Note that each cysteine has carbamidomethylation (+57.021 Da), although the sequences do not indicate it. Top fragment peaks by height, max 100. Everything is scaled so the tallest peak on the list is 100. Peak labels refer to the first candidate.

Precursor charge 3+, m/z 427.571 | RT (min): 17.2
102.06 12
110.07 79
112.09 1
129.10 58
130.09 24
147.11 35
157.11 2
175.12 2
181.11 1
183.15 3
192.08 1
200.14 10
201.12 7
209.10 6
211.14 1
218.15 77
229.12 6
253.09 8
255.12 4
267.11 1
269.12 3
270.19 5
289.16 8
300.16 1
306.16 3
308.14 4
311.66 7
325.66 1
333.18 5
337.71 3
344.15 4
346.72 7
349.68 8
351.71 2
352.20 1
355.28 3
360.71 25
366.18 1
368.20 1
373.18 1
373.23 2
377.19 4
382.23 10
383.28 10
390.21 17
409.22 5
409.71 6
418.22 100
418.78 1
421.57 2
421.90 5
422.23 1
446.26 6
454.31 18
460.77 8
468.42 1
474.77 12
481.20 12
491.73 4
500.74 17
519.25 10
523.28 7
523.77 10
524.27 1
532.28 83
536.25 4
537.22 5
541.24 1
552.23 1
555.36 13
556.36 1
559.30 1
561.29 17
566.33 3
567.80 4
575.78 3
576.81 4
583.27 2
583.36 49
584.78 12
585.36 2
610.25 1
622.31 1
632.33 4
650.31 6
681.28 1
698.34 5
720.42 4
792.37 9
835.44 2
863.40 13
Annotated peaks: 147.11 y_1 +K | 218.15 y_2 +A | 333.18 y_3 +D | 446.26 y_4 +L | 561.29 y_5 +D | 698.34 y_6 +H | 349.68 y_6^2 | 270.19 b_2 +RL | 383.28 b_3 +I | 454.31 b_4 +A | 583.36 b_5 +E | 720.42 b_6 +H | 360.71 b_6^2 | 835.44 b_7 +D | 418.22 b_7^2 | 474.77 b_8^2 +L | 532.28 b_9^2 +D | 567.80 b_10^2 +A | 129.10 y_1-18 | 130.09 y_1-17 | 200.14 y_2-18 | 201.12 y_2-17 | 566.33 b_5-17 | 351.71 b_6-18^2 | 352.20 b_6-17^2 | 409.22 b_7-18^2 | 409.71 b_7-17^2 | 523.28 b_9-18^2 | 523.77 b_9-17^2 | 355.28 a_3 | 555.36 a_5 | 421.57 precursor-18^3 | 229.12 int. DL | 253.09 int. HD | 267.11 int. EH | 300.16 int. LDA | 344.15 int. DLD | 366.18 int. HDL | 481.20 int. HDLD | 102.06 immonium E | 110.07 immonium H | 112.09 immonium R-17 | 524.27 b_9-17^2+i | 556.36 a_5+i
Peptide: RLIAEHDLDAK
Assignment confidence: 0.99
Elemental formula: C55H93N17O18
Matched intensity: 78%
Cleavages seen: 9 of 10
Protein match: Dihydrolipoyllysine-residue succinyltransferase component of 2-oxoglutarate dehydrogenase complex (odhB, A0A6L9JJH7)
Position in protein: 119-129
Measured neutral mass: 1279.691 Da
Order not fixed by the main ion series: R1-L2
Further peaks fit a co-eluting peptide: LPAHACIETGGR, charge 3, m/z 427.88; its peaks: 175.12 y_1 | 211.14 b_2 | 289.16 y_3 | 390.21 y_4 | 519.25 y_5 | 632.33 y_6 | 650.31 b_6 | 792.37 y_7 | 863.40 y_8

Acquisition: Sample source (organism): Photorhabdus laumondii. Cell pellets lysed in deoxycholate buffer, reduced with TCEP, alkylated with chloroacetamide, trypsin digested, desalted on C18 spin columns; nanoLC C18 30 min gradient on Q Exactive Plus, label-free quantification. enzyme=trypsin.